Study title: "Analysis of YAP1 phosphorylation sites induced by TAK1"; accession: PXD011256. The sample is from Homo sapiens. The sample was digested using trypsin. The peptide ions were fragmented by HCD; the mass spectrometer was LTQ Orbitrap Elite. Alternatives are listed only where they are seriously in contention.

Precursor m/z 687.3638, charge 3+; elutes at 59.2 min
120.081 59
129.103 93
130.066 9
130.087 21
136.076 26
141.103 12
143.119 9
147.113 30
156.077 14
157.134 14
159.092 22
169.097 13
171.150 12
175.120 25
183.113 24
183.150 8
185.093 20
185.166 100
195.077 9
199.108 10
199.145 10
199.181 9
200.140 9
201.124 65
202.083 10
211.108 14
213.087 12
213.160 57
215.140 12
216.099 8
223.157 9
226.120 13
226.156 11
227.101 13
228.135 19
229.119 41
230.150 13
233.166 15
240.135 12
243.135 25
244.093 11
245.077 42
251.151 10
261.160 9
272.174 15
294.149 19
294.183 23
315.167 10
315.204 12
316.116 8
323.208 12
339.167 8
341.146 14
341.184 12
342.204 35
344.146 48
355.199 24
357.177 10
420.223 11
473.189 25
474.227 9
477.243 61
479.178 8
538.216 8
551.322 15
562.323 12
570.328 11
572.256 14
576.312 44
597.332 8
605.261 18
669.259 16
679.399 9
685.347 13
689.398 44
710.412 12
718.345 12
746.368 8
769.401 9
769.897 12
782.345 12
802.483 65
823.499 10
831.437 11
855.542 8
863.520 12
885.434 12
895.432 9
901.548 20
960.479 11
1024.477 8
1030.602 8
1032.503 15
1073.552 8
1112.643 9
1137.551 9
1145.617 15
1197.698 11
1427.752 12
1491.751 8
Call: VLEVQPEKLELIMDEM(ox)K
Certainty: confident, 99%
Alternative assignments: n/a
Modifications: oxidation on M16
Intensity explained: 28%
Backbone bonds with an ion: 11 of 16
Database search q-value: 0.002
Protein match: Pumilio homolog 3 (PUM3, Q15397)
Species: Homo sapiens
Neutral mass: 2059.070 Da
Stretches of unproven order: V1-L2, V4-Q5, P6-K8, D14-E15
Peak annotations: 129.103 y1-H2O, 130.087 y1-NH3, 147.113 y1, 185.166 a2, 213.160 b2, 230.150 y2-CH4SO, 294.149 y2, 342.204 b3, 538.216 y4, 551.322 b5-H2O, 605.261 y5-CH4SO, 669.259 y5, 718.345 y6-CH4SO, 746.368 y12++, 782.345 y6, 895.432 y7, 960.479 y8-CH4SO, 1024.477 y8, 1073.552 y9-CH4SO, 1137.551 y9, 1427.752 y12-CH4SO, 1491.751 y12